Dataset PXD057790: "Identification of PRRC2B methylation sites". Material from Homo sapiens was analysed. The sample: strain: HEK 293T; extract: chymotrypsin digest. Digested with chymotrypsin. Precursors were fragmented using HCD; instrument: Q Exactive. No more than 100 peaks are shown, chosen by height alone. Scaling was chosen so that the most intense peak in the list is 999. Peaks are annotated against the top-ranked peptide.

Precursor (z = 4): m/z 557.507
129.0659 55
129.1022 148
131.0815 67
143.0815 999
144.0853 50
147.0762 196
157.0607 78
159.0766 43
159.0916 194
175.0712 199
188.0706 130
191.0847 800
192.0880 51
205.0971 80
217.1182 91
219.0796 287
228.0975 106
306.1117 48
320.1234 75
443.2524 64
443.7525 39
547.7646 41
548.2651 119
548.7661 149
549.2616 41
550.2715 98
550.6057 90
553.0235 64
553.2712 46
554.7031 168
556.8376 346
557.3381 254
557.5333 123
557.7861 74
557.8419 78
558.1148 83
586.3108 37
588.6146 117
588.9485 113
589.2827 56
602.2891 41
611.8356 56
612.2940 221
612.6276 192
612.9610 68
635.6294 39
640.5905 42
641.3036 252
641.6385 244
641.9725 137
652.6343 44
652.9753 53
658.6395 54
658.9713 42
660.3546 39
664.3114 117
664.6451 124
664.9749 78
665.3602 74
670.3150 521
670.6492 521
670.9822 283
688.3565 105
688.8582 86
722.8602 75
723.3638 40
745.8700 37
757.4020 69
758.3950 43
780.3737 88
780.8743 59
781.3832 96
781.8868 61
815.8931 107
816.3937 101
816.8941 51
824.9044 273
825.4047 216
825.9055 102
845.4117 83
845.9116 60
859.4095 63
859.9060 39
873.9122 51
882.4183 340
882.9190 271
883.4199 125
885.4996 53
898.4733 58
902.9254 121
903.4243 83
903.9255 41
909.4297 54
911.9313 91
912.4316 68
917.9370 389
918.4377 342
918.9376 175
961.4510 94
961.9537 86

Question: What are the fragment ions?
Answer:
131.08 → internal SA-CO
147.08 → internal SS-CO
157.06 → internal SS-H2O
159.08 → internal SA
159.09 → immonium W
175.07 → internal SS
191.08 → a_2+
192.09 → a_2+ isotope
205.10 → y_1+
219.08 → b_2+
306.11 → b_3+
320.12 → y_2+
550.27 → y_14+++
550.61 → y_14+++ isotope
588.61 → y_15+++
588.95 → y_15+++ isotope
589.28 → y_15+++ 2nd isotope
612.29 → y_16+++
612.63 → y_16+++ isotope
612.96 → y_16+++ 2nd isotope
641.30 → y_17+++
641.64 → y_17+++ isotope
641.97 → y_17+++ 2nd isotope
670.32 → y_18+++
670.65 → y_18+++ isotope
670.98 → y_18+++ 2nd isotope
688.36 → y_11++
688.86 → y_11++ isotope
745.87 → y_12++
781.38 → y_13++
781.89 → y_13++ isotope
815.89 → y_14-H2O++
816.39 → y_14-H2O++ isotope
816.89 → y_14-H2O++ 2nd isotope
824.90 → y_14++
825.40 → y_14++ isotope
825.91 → y_14++ 2nd isotope
873.91 → y_15-NH3++
882.42 → y_15++
882.92 → y_15++ isotope
883.42 → y_15++ 2nd isotope
909.43 → y_16-NH3++
917.94 → y_16++
918.44 → y_16++ isotope
918.94 → y_16++ 2nd isotope
961.45 → y_17++
961.95 → y_17++ isotope

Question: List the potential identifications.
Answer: SMSSADSADAKRTREEGKDW
Match confidence: near certain

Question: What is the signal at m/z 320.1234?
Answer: m/z 320.1234 represents y_2+, namely the last 2 residues (DW), charge 1+.

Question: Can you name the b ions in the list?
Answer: b2 and b3.